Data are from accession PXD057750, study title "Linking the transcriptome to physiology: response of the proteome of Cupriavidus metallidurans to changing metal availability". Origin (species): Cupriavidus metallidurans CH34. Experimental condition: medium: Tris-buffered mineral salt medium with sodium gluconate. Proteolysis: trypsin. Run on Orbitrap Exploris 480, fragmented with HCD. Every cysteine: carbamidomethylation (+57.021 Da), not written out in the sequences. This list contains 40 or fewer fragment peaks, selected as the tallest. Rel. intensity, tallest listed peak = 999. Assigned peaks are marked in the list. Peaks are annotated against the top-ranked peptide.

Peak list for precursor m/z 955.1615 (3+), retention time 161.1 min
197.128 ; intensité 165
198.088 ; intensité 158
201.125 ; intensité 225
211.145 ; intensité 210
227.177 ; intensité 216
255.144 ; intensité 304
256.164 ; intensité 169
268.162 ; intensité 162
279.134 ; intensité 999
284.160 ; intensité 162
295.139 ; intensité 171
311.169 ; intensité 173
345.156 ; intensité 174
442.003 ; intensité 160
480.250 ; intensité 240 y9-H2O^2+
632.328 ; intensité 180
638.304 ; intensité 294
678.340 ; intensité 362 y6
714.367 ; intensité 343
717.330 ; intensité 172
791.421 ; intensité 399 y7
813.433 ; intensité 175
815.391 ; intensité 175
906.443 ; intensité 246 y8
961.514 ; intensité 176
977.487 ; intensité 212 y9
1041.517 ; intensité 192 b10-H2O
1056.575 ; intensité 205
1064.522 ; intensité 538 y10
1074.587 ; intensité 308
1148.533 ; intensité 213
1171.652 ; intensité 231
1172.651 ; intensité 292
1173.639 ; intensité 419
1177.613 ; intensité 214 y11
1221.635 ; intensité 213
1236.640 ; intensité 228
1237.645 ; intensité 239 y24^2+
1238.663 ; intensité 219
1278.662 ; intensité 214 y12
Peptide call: KFNEAAGNLNNTVVLTISADLPFAMGR [90%]
Error: -2.5 ppm; Explained intensity: 28%; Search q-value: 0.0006; Protein's organism: Cupriavidus metallidurans; Stretches of unproven order: K1-N3, E4-L15, P22-R27